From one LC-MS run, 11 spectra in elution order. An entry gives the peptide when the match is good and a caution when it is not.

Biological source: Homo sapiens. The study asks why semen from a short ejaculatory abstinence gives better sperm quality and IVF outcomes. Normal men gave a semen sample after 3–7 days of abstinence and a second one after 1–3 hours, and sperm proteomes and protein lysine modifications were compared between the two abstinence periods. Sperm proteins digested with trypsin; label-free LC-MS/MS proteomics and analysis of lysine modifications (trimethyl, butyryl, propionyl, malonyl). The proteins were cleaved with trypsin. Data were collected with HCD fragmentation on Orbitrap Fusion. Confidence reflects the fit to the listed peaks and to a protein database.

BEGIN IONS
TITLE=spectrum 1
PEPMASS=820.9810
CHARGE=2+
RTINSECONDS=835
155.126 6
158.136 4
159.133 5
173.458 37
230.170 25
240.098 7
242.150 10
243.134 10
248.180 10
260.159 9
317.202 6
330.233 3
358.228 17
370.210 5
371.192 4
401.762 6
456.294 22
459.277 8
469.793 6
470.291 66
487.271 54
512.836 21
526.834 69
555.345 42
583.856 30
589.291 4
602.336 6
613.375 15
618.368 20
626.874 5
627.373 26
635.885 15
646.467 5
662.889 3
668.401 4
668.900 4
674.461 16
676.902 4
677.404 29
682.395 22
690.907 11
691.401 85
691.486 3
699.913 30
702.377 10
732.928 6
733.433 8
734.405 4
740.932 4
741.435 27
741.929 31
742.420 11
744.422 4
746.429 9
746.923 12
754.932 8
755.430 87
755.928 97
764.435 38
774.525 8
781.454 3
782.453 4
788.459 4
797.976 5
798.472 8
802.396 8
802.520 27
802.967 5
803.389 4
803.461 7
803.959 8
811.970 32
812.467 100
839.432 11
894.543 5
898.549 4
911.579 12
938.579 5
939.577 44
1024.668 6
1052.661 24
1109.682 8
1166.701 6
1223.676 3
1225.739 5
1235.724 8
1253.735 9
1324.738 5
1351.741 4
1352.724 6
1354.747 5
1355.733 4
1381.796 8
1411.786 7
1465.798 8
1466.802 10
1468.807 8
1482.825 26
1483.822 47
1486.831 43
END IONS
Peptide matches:
#1 [+229.1629]-SK[+229.1629]QHLGGSQQL (99%)
Bond coverage: 10 of 10
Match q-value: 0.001
Peak labels:
230.170: whole tag
242.150: y_2-H2O
243.134: y_2-NH3
260.159: y_2
317.202: b_1
370.210: y_3-H2O
371.192: y_3-NH3
526.834: b_5²⁺
555.345: b_6²⁺
583.856: b_7²⁺
589.291: y_6
618.368: b_8-H2O²⁺
627.373: b_8²⁺
646.467: a_2
674.461: b_2
682.395: b_9-H2O²⁺
691.401: b_9²⁺
702.377: y_7
746.429: b_10-H2O²⁺
746.923: b_10-NH3²⁺
755.430: b_10²⁺
755.928: b_10²⁺+i
774.525: a_3
802.520: b_3
811.970: prec-H2O²⁺
812.467: prec-NH3²⁺
839.432: y_8
911.579: a_4
939.577: b_4
1024.668: a_5
1052.661: b_5
1109.682: b_6
1166.701: b_7
1225.739: a_8
1235.724: b_8-H2O
1253.735: b_8
1381.796: b_9

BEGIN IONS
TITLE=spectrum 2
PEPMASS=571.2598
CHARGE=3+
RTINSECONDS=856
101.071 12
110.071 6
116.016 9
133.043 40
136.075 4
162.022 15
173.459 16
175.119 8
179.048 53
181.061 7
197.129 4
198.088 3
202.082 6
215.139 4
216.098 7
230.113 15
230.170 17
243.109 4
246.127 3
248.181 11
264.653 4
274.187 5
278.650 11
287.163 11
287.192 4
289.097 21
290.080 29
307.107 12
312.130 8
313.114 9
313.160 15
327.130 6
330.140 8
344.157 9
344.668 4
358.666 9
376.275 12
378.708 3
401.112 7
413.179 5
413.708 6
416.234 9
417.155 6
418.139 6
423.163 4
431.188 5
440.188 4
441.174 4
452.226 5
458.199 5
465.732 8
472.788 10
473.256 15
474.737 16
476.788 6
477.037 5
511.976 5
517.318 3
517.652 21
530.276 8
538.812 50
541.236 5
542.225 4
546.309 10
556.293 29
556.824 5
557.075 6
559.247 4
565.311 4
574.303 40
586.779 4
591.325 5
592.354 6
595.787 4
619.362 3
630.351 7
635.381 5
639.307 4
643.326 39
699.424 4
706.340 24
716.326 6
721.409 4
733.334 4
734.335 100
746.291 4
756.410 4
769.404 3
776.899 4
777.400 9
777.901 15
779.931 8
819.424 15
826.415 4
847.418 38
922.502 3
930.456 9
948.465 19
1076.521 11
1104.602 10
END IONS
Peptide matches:
#1 [+229.1629]-GEGTC[+57.0215]ITQNSQQC[+57.0215] (99%)
Bond coverage: 10 of 12
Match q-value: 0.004
Peak labels:
101.071: imm(Q)
133.043: imm(C(cam))
179.048: y_1
230.170: whole tag
287.192: b_1
289.097: y_2-H2O
290.080: y_2-NH3
307.107: y_2
312.130: internal-QNS-H2O
330.140: internal-QNS
344.157: internal-TQN
416.234: b_2
417.155: y_3-H2O
418.139: y_3-NH3
431.188: internal-TQNS
458.199: internal-QNSQ
473.256: b_3
546.309: a_4
556.293: b_4-H2O
574.303: b_4
706.340: a_5
716.326: b_5-H2O
734.335: b_5
746.291: y_6-H2O
819.424: a_6
847.418: b_6
930.456: b_7-H2O
948.465: b_7
1076.521: b_8

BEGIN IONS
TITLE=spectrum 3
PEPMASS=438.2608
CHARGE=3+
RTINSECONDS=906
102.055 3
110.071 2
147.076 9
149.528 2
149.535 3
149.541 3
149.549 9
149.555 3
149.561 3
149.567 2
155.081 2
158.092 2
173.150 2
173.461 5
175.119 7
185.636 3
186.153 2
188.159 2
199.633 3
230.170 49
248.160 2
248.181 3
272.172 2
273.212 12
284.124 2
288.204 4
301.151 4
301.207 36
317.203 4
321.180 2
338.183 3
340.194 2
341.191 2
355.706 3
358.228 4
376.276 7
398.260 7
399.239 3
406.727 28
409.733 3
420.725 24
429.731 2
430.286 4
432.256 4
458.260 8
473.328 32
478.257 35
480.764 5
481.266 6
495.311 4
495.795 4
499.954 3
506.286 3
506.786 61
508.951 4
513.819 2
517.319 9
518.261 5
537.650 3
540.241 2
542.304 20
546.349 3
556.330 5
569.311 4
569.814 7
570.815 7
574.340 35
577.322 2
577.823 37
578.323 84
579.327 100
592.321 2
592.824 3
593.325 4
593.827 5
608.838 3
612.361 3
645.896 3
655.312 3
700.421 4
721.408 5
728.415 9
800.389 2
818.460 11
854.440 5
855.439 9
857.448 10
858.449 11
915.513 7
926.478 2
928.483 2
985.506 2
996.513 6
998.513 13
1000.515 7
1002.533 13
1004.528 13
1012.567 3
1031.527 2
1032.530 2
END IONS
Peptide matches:
#1 [+229.1629]-APPPPEPK[+229.1629], carrying a sodium ion in place of a proton (+21.982 Da) at an undetermined site (90%)
Peak labels:
230.170: whole tag
273.212: a_1
301.207: b_1
376.276: y_1
398.260: b_2
409.733: y_5²⁺
432.256: prec-H2O³⁺
458.260: y_6²⁺
473.328: y_2
495.311: b_3
506.786: y_7²⁺
540.241: internal-PPPPE[+21.9819]
721.408: y_4
818.460: y_5
915.513: y_6
1012.567: y_7

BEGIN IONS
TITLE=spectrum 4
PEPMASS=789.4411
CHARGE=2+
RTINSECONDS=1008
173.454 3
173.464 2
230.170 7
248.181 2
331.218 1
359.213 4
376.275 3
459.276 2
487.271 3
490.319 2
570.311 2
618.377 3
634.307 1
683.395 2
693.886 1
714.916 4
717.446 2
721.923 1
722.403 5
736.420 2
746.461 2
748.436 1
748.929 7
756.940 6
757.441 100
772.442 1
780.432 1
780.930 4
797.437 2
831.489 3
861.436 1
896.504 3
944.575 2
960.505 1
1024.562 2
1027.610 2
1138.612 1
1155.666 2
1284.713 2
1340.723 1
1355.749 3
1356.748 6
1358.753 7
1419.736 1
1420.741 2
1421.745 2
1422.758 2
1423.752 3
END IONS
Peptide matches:
#1 [+229.1629]-EQM[+15.9949]LNVQNK[+229.1629] (98%)
Bond coverage: 8 of 8
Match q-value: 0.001
Peak labels:
230.170: whole tag
331.218: a_1
359.213: b_1
376.275: y_1
459.276: a_2
487.271: b_2
490.319: y_2
570.311: b_3-CH4SO
618.377: y_3
634.307: b_3
683.395: b_4-CH4SO
717.446: y_4
757.441: prec-CH4SO²⁺
780.432: prec-H2O²⁺
780.930: prec-NH3²⁺
797.437: b_5-CH4SO
831.489: y_5
861.436: b_5
896.504: b_6-CH4SO
944.575: y_6
960.505: b_6
1024.562: b_7-CH4SO
1027.610: y_7-CH4SO
1138.612: b_8-CH4SO
1155.666: y_8-CH4SO

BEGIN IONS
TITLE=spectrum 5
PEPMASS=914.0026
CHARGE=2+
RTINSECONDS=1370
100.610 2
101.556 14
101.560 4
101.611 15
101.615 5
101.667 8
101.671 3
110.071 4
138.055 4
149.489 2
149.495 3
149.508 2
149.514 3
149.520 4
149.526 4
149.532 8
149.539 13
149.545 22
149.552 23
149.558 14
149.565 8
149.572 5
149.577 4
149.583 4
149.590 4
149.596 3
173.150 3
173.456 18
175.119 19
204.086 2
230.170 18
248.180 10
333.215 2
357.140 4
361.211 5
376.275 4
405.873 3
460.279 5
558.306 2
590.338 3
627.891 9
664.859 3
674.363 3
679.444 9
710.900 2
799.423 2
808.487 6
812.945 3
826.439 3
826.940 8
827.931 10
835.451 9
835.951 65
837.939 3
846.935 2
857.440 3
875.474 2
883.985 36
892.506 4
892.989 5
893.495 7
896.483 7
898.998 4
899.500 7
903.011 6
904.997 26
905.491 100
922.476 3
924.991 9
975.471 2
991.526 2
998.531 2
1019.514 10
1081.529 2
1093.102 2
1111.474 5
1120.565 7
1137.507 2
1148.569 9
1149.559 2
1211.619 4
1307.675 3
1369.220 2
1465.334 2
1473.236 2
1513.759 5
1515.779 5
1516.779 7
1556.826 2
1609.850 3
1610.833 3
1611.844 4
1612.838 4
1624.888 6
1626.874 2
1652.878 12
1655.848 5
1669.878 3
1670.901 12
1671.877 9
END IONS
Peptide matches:
#1 [+229.1629]-MVSHLAEEFK[+229.1629]R plus a sodium ion in place of a proton (+21.982 Da), site not determined (30%)
Peak labels:
110.071: imm(H)
175.119: y_1
230.170: whole tag
333.215: a_1
361.211: b_1
460.279: b_2
679.444: y_3
808.487: y_4
826.940: b_10²⁺
904.997: prec-H2O²⁺
905.491: prec-NH3²⁺
991.526: a_7
1019.514: b_7
1120.565: a_8
1148.569: b_8
1624.888: a_10
1652.878: b_10

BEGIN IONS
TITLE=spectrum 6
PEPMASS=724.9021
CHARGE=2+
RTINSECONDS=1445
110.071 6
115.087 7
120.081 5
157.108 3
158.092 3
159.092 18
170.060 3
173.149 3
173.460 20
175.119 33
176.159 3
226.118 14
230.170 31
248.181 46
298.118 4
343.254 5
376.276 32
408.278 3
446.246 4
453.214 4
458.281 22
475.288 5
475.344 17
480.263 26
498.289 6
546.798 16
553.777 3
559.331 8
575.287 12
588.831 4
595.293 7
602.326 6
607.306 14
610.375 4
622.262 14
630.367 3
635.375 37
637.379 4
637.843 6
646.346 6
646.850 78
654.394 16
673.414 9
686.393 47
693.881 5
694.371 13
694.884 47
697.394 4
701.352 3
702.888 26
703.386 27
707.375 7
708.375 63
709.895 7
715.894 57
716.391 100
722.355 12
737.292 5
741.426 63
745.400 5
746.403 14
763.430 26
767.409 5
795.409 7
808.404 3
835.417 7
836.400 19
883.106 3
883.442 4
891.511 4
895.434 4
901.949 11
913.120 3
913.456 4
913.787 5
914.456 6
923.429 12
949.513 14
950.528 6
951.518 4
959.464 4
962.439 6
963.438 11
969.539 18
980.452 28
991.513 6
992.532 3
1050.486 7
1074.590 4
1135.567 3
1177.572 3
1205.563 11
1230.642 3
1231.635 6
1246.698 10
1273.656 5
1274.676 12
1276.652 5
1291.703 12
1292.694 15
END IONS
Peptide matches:
#1 [+229.1629]-LDIDSPPITAR and a sodium ion in place of a proton (+21.982 Da), position not fixed by the fragments (90%)
Peak labels:
157.108: y_1-H2O
158.092: y_1-NH3
175.119: y_1
230.170: whole tag
343.254: b_1
458.281: b_2
553.777: y_10²⁺
654.394: y_6
708.375: b_4
715.894: prec-H2O²⁺
716.391: prec-NH3²⁺
741.426: y_7
767.409: a_5
795.409: b_5
991.513: y_9
1274.676: b_10

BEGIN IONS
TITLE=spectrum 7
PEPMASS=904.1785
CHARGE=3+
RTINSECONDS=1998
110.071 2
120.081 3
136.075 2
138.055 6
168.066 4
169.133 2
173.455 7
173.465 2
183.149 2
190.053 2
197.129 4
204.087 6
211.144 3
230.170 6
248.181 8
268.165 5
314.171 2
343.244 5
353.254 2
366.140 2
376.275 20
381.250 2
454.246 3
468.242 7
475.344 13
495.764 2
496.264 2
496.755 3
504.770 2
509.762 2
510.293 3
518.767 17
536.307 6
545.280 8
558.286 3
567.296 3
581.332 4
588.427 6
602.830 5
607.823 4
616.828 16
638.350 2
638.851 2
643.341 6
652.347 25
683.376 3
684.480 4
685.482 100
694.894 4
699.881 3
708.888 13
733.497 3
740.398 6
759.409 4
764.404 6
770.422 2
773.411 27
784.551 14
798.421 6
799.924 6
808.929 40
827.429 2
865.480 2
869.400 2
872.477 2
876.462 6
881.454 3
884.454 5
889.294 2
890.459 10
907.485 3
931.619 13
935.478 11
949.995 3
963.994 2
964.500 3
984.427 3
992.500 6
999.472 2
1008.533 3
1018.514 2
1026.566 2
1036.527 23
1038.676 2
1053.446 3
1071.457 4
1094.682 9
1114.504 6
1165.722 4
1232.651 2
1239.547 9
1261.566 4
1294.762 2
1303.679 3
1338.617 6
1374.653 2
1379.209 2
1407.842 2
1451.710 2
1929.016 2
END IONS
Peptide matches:
#1 [+229.1629]-Q[-17.0265]ISQEHTPVALEAYFVPLVK[+229.1629] (35%)
#2 [+229.1629]-QISQ[-17.0265]EHTPVALEAYFVPLVK[+229.1629] (35%)
The fragments leave the site open.
Peak labels for the leading candidate:
110.071: imm(H)
120.081: imm(F)
136.075: imm(Y)
169.133: internal-PV-CO
183.149: internal-PL-CO
197.129: internal-PV
211.144: internal-PL
230.170: whole tag
268.165: internal-PVA
314.171: internal-ALE
343.244: y_4²⁺
376.275: y_1
381.250: internal-PVAL
468.242: b_6²⁺
475.344: y_2
509.762: b_7-H2O²⁺
510.293: internal-PVALE
518.767: b_7²⁺
558.286: b_8-H2O²⁺
567.296: b_8²⁺
581.332: internal-PVALEA
588.427: y_3
607.823: b_9-H2O²⁺
616.828: b_9²⁺
643.341: b_10-H2O²⁺
652.347: b_10²⁺
685.482: y_4
699.881: b_11-H2O²⁺
708.888: b_11²⁺
764.404: b_12-H2O²⁺
770.422: a_5
773.411: b_12²⁺
784.551: y_5
798.421: b_5
799.924: b_13-H2O²⁺
808.929: b_13²⁺
881.454: b_14-H2O²⁺
890.459: b_14²⁺
907.485: a_6
931.619: y_6
935.478: b_6
963.994: b_15²⁺
964.500: b_15²⁺+i
1008.533: a_7
1018.514: b_7-H2O
1036.527: b_7
1094.682: y_7
1165.722: y_8
1232.651: b_9
1294.762: y_9
1303.679: b_10
1407.842: y_10

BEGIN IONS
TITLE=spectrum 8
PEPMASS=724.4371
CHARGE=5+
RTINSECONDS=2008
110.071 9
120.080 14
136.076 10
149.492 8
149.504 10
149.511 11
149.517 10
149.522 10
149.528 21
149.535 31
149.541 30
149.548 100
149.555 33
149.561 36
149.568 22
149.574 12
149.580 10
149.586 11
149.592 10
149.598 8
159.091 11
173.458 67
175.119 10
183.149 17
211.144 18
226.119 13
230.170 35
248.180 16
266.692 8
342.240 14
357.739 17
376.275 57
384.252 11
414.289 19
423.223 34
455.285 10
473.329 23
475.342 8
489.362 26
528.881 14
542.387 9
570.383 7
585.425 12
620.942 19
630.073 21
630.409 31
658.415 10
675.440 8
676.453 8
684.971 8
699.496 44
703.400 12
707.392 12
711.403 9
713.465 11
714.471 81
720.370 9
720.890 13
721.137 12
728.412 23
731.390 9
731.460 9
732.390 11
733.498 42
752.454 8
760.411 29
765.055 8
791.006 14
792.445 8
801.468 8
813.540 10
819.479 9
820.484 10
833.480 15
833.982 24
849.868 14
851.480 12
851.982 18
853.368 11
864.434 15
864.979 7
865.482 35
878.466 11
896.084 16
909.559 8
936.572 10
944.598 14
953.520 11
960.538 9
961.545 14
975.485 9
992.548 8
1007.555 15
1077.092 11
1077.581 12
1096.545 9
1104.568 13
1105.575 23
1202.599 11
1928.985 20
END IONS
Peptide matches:
#1 [+229.1629]-M[+15.9949]IWWANK[+229.1629]DPLPPLDPQAIK[+229.1629]PILK[+229.1629] picked at isotope +1 (98%)
Bond coverage: 12 of 22
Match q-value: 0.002
Peak labels:
159.091: imm(W)
230.170: whole tag
376.275: y_1
423.223: internal-DPLP
489.362: y_2
528.881: y_5²⁺
542.387: internal-AIK[+229.1629]
585.425: y_6²⁺
620.942: y_7²⁺
630.073: y_13³⁺
630.409: y_13³⁺+i
676.453: y_8-NH3²⁺
684.971: y_8²⁺
699.496: y_4
733.498: y_9²⁺
760.411: b_8²⁺
791.006: y_10²⁺
865.482: b_10²⁺
896.084: y_12²⁺
944.598: y_13²⁺
953.520: b_12-H2O²⁺

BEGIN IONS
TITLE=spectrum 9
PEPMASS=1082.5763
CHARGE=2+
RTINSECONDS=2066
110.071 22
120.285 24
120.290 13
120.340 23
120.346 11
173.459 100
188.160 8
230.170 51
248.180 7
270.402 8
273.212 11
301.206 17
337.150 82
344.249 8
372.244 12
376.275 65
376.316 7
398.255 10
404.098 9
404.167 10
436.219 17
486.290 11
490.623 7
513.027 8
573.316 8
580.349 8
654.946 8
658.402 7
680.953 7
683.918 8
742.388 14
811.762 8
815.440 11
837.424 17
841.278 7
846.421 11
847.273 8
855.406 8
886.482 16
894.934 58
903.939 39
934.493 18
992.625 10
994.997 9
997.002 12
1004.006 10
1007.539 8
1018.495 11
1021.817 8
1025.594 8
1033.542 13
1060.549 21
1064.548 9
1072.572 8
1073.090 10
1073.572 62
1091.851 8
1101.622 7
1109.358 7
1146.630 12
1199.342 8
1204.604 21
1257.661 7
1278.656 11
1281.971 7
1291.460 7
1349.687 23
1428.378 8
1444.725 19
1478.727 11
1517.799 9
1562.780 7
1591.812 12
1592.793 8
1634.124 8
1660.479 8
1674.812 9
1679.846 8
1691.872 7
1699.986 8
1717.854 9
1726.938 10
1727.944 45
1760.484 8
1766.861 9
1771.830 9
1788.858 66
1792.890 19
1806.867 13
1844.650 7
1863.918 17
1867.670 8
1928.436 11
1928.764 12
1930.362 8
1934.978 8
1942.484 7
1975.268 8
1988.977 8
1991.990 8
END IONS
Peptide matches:
#1 [+229.1629]-AANSLEAFIFETQDK[+229.1629] with a sodium ion in place of a proton (+21.982 Da); the site is not settled (90%)
Peak labels:
230.170: whole tag
273.212: a_1
301.206: b_1
344.249: a_2
372.244: b_2
376.275: y_1
486.290: b_3
573.316: b_4
815.440: b_6
886.482: b_7
1018.495: y_6
1033.542: b_8
1073.572: prec-H2O²⁺
1146.630: b_9
1278.656: y_8
1349.687: y_9
1444.725: b_11
1478.727: y_10
1591.812: y_11
1771.830: b_14-NH3
1788.858: b_14
1792.890: y_13
1863.918: y_14

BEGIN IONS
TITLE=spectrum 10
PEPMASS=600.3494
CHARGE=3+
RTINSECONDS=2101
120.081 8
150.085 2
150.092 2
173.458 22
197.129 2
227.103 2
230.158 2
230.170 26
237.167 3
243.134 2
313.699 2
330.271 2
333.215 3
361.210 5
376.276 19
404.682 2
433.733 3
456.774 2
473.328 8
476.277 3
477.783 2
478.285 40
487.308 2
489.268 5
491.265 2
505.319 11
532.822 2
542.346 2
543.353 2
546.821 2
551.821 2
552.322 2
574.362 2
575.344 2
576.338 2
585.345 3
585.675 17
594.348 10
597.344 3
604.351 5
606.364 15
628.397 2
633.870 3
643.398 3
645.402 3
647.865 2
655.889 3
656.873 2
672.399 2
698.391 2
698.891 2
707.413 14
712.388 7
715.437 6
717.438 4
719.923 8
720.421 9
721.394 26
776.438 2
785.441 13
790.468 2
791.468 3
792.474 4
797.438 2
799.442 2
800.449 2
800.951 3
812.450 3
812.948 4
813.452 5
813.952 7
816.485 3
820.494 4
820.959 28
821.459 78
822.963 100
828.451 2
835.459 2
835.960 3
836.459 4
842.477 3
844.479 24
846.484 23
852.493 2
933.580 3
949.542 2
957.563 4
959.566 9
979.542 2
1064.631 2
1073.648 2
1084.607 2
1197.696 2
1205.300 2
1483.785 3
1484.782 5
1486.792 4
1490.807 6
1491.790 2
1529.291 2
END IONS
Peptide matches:
#1 [+229.1629]-MQLLEIITTEK[+229.1629], carrying a sodium ion in place of a proton (+21.982 Da) at an undetermined site (90%)
Peak labels:
230.170: whole tag
333.215: a_1
361.210: b_1
376.276: y_1
487.308: y_2-H2O
489.268: b_2
505.319: y_2
574.362: a_3
594.348: prec-H2O³⁺
606.364: y_3
655.889: y_9²⁺
707.413: y_4
715.437: b_4
719.923: y_10²⁺
720.421: y_10²⁺+i
820.494: y_5
933.580: y_6
979.542: b_6
1084.607: y_7
1197.696: y_8

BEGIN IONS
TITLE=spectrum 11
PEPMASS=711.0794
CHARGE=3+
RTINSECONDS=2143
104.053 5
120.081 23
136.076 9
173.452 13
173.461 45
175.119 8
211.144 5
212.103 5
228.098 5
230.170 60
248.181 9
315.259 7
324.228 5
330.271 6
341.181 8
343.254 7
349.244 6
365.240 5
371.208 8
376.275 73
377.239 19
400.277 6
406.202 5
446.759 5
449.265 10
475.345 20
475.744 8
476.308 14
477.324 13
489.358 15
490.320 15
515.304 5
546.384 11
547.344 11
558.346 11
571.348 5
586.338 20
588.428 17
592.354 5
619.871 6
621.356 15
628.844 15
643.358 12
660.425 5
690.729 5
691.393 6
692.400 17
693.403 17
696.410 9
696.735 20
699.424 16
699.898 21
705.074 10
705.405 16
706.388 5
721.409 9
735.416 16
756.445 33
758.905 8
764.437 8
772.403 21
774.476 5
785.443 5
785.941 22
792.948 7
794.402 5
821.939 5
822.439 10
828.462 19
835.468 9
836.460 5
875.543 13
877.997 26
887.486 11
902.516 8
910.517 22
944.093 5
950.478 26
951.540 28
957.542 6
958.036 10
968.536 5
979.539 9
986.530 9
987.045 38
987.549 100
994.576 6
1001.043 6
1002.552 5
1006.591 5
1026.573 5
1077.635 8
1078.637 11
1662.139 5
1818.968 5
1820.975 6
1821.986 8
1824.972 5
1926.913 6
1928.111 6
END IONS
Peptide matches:
#1 [+229.1629]-FVAFGQLIEGTEVLK[+229.1629] with a sodium ion in place of a proton (+21.982 Da) (unlocalised) (90%)
Peak labels:
120.081: imm(F)
230.170: whole tag
349.244: a_1
376.275: y_1
377.239: b_1
476.308: b_2
489.358: y_2
547.344: b_3
588.428: y_3
705.074: prec-H2O³⁺
705.405: prec-NH3³⁺
792.948: y_12²⁺
828.462: y_13²⁺
875.543: y_6
877.997: y_14²⁺
1026.573: y_7